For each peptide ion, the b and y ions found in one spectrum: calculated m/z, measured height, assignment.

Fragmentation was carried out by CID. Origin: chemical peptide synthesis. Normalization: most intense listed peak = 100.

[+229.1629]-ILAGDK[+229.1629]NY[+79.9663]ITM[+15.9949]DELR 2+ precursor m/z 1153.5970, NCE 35
343.254 7 b1
417.246 18 y3
456.338 10 b2
527.375 13 b3
532.273 5 y4
584.397 6 b4
679.308 3 y5
699.424 100 b5
763.923 2 b9 2+
780.356 7 y6
804.389 14 y10 2+
861.902 3 y11 2+
890.413 4 y12 2+
893.440 9 y7
925.931 6 y13 2+
945.478 5 b12 2+
982.474 16 y14 2+
1009.999 3 b13 2+
1056.682 13 b6
1066.541 11 b14 2+
1136.469 11 y8
1170.725 10 b7
1250.512 5 y9
1413.754 4 b8
1526.838 10 b9
1607.770 45 y10
1627.886 1 b10
1722.797 1 y11
1774.922 3 b11
1779.819 8 y12
1850.856 4 y13
1889.948 19 b12
1963.940 3 y14

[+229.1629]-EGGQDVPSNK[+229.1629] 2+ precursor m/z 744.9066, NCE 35
359.213 6 b1
376.276 5 y1
416.234 3 b2
473.256 9 b3
490.319 4 y2
577.351 4 y3
601.314 6 b4
674.403 66 y4
716.341 100 b5
773.472 54 y5
815.410 37 b6
888.499 6 y6
999.494 2 b8
1016.557 5 y7
1073.579 2 y8
1113.537 4 b9
1130.600 8 y9

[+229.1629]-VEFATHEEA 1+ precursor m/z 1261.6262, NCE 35
458.281 17 b2
485.199 2 y4
586.247 5 y5
605.350 29 b3
657.284 2 y6
676.387 44 b4
777.434 51 b5
804.352 9 y7
914.493 50 b6
933.395 13 y8
1043.536 98 b7
1172.578 100 b8

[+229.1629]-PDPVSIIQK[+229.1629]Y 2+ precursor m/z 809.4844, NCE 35
442.250 100 b2
539.303 8 b3
638.371 6 b4
667.398 9 y3
718.948 28 b9 2+
725.403 4 b5
780.482 9 y4
838.487 4 b6
893.566 3 y5
951.571 5 b7
980.598 9 y6
1079.666 5 y7
1176.719 96 y8
1291.746 1 y9

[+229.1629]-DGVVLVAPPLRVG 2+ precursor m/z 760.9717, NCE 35
331.209 2 y3
345.197 22 b1
402.219 22 b2
501.287 59 b3
541.346 5 y5
600.355 66 b4
638.398 100 y6
673.922 73 b11 2+
709.436 82 y7
713.440 79 b5
723.456 18 b12 2+
808.504 46 y8
812.508 76 b6
883.545 96 b7
921.588 53 y9
980.598 1 b8
1020.656 57 y10
1119.725 6 y11
1176.746 35 y12
1190.735 2 b10
1346.836 1 b11

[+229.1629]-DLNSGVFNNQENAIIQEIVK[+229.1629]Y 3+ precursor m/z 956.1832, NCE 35
458.281 2 b2
539.339 10 y2
572.324 2 b3
638.407 9 y3
659.356 1 b4
751.492 5 y4
815.446 9 b6
880.534 4 y5
895.996 100 y13 2+
962.514 3 b7
1008.593 6 y6
1076.557 3 b8
1121.677 6 y7
1190.600 1 b9
1234.761 2 y8
1318.659 2 b10
1447.702 1 b11
1632.781 2 b13
1745.866 5 b14
1858.950 3 b15

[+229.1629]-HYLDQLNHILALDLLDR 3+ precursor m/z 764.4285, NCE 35
290.146 1 y2
367.229 5 b1
379.705 2 b4 2+
403.230 2 y3
443.735 7 b5 2+
464.777 2 y8 2+
500.277 7 b6 2+
516.314 21 y4
521.319 2 y9 2+
530.292 5 b2
557.298 9 b7 2+
589.848 10 y10 2+
625.828 100 b8 2+
631.341 12 y5
643.377 6 b3
646.870 7 y11 2+
682.370 39 b9 2+
703.412 3 y12 2+
738.912 32 b10 2+
744.425 15 y6
758.403 23 b4
774.430 14 b11 2+
815.462 28 y7
824.954 3 y14 2+
830.972 4 b12 2+
881.497 3 y15 2+
886.462 5 b5
888.486 32 b13 2+
928.546 74 y8
945.028 7 b14 2+
963.028 5 y16 2+
999.546 8 b6
1001.570 5 b15 2+
1041.630 24 y9
1059.083 24 b16 2+
1113.589 23 b7
1178.689 6 y10
1250.648 2 b8
1292.732 4 y11

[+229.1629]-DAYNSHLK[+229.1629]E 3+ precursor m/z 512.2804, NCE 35
345.197 7 b1
378.234 29 y4 2+
416.234 5 b2
421.750 12 y5 2+
459.219 100 b6 2+
478.772 5 y6 2+
505.318 64 y2
515.761 7 b7 2+
579.298 7 b3
595.822 14 y8 2+
618.402 79 y3
693.341 19 b4
694.390 12 b8 2+
755.461 7 y4
780.373 40 b5
917.431 2 b6

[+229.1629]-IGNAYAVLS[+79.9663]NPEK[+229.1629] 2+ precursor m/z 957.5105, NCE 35
343.254 13 b1
376.276 59 y1
400.276 7 b2
498.752 1 y6 2+
505.318 6 y2
514.319 19 b3
583.805 7 y8 2+
585.356 26 b4
602.371 66 y3
700.855 9 y10 2+
716.414 94 y4
748.419 42 b5
757.876 13 y11 2+
786.387 14 y12 2+
819.456 45 b6
883.412 32 y5
918.525 100 b7
996.496 6 y6
1031.609 45 b8
1095.565 12 y7
1166.602 13 y8
1198.607 4 b9
1312.650 13 b10
1329.665 4 y9
1400.702 5 y10
1409.703 1 b11
1514.745 1 y11
1538.745 16 b12
1571.767 7 y12

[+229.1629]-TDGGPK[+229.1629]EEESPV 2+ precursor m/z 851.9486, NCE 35
302.171 1 y3
331.218 3 b1
446.245 41 b2
503.266 7 b3
507.803 6 b6 2+
560.256 8 y5
572.308 22 y8 2+
600.819 2 y9 2+
636.845 37 b8 2+
657.341 3 b5
686.843 4 y11 2+
689.299 2 y6
701.367 100 b9 2+
744.883 99 b10 2+
793.409 11 b11 2+
1014.598 4 b6
1046.557 2 y7
1143.609 11 y8
1200.631 6 y9
1257.652 50 y10
1272.684 3 b8
1372.679 6 y11
1401.726 3 b9
1488.758 1 b10

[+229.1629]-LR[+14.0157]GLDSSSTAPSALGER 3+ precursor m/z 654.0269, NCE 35
257.189 2 b2 2+
285.700 2 b3 2+
342.242 2 b4 2+
343.254 2 b1
361.183 3 y3
365.198 14 y7 2+
399.755 99 b5 2+
400.717 6 y8 2+
443.271 4 b6 2+
474.267 5 y4
486.787 4 b7 2+
513.371 1 b2
530.303 14 b8 2+
545.304 9 y5
570.393 2 b3
580.827 28 b9 2+
581.789 10 y12 2+
616.346 36 b10 2+
632.336 22 y6
639.302 9 y13 2+
664.872 2 b11 2+
683.477 1 b4
708.388 8 b12 2+
729.389 100 y7
743.907 7 b13 2+
798.503 4 b5
800.426 23 y8
809.413 2 y16 2+
828.960 5 b15 2+
885.536 3 b6
893.481 9 b16 2+
901.474 20 y9
972.568 2 b7
988.506 5 y10
1059.600 2 b8
1075.538 3 y11
1160.647 3 b9
1162.570 30 y12
1231.684 8 b10

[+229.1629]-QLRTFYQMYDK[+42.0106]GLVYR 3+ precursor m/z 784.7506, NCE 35
314.211 4 b3 2+
338.182 8 y2
358.229 9 b1
364.734 3 b4 2+
389.235 2 y6 2+
437.251 7 y3
438.269 6 b5 2+
446.748 2 y7 2+
471.313 10 b2
519.800 15 b6 2+
528.280 16 y8 2+
550.335 6 y4
583.830 49 b7 2+
593.800 2 y9 2+
607.356 34 y5
627.414 6 b3
649.350 42 b8 2+
657.829 5 y10 2+
728.462 8 b4
730.882 25 b9 2+
739.361 8 y11 2+
777.462 92 y6
788.395 33 b10 2+
812.895 36 y12 2+
863.419 5 y13 2+
873.448 25 b11 2+
875.530 13 b5
892.489 38 y7
901.958 100 b12 2+
941.469 9 y14 2+
958.501 61 b13 2+
998.011 15 y15 2+
1008.035 40 b14 2+
1038.593 12 b6
1055.552 34 y8
1089.566 29 b15 2+
1166.652 13 b7
1186.593 22 y9
1297.693 13 b8
1314.651 6 y10
1460.756 3 b9
1477.714 3 y11
1575.783 3 b10
1624.783 2 y12
1725.830 2 y13

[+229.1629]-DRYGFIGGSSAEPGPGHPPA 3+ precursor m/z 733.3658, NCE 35
284.160 35 y3
345.197 4 b1
365.188 1 y8 2+
421.219 2 y4
519.782 1 b7 2+
548.293 1 b8 2+
575.294 6 y6
591.809 3 b9 2+
632.315 2 y7
635.325 9 b10 2+
664.362 1 b3
665.823 3 y15 2+
670.843 10 b11 2+
721.383 5 b4
735.365 7 b12 2+
783.891 4 b13 2+
812.402 11 b14 2+
858.410 2 y9
860.928 3 b15 2+
868.451 2 b5
889.439 19 b16 2+
927.450 5 y19 2+
929.448 2 y10
957.968 100 b17 2+
981.536 2 b6
1340.680 2 b11
1469.722 11 b12